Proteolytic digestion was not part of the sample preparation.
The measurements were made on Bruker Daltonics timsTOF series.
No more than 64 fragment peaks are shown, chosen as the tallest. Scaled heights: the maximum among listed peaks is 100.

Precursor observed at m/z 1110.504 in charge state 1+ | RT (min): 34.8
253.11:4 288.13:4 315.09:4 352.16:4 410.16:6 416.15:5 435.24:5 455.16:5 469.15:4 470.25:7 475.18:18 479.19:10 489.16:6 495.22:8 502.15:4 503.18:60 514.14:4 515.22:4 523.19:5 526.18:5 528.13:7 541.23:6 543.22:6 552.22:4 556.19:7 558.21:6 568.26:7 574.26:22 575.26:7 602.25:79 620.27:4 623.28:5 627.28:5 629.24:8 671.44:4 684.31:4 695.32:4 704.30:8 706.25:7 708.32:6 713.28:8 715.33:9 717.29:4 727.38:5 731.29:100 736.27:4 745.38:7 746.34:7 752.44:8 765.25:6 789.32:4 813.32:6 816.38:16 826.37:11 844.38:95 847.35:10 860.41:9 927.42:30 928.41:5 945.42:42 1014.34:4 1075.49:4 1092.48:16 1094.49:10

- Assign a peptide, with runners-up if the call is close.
  SYDHVELTF
Confidence in the match: 99%

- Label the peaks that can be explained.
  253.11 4 unassigned
288.13 4 unassigned
315.09 4 unassigned
352.16 4 internal DHV
410.16 6 unassigned
416.15 5 internal YDH
435.24 5 unassigned
455.16 5 unassigned
469.15 4 unassigned
470.25 7 unassigned
475.18 18 a4
479.19 10 unassigned
489.16 6 unassigned
495.22 8 unassigned
502.15 4 unassigned
503.18 60 b4
514.14 4 unassigned
515.22 4 internal YDHV
523.19 5 unassigned
526.18 5 unassigned
528.13 7 unassigned
541.23 6 unassigned
543.22 6 unassigned
552.22 4 unassigned
556.19 7 unassigned
558.21 6 unassigned
568.26 7 unassigned
574.26 22 a5
575.26 7 a5 M+1
602.25 79 b5
620.27 4 unassigned
623.28 5 unassigned
627.28 5 unassigned
629.24 8 unassigned
671.44 4 unassigned
684.31 4 unassigned
695.32 4 unassigned
704.30 8 unassigned
706.25 7 unassigned
708.32 6 unassigned
713.28 8 b6-H2O
715.33 9 unassigned
717.29 4 unassigned
727.38 5 y6-H2O
731.29 100 b6
736.27 4 unassigned
745.38 7 y6
746.34 7 unassigned
752.44 8 unassigned
765.25 6 unassigned
789.32 4 unassigned
813.32 6 unassigned
816.38 16 a7
826.37 11 b7-H2O
844.38 95 b7
847.35 10 unassigned
860.41 9 y7
927.42 30 b8-H2O
928.41 5 b8-H2O M+1
945.42 42 b8
1014.34 4 unassigned
1075.49 4 unassigned
1092.48 16 parent-H2O
1094.49 10 unassigned